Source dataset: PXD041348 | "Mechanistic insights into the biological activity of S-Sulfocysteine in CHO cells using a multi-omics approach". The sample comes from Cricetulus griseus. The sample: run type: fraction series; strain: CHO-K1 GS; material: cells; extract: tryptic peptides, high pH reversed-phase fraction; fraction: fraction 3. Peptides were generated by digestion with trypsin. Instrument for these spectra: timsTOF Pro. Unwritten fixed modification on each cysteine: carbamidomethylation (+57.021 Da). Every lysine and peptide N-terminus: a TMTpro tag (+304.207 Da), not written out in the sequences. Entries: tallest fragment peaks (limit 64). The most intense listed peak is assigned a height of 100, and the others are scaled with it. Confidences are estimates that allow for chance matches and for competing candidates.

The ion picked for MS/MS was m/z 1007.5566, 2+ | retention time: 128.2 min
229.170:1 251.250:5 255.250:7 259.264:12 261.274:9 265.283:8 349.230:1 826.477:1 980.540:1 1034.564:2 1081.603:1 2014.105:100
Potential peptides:
1. AAAACALTPGPLADLAAR - 0.60
Peak assignments: 826.477 y8; 980.540 y10; 1081.603 y11; 1034.564 b8; 2014.105 parent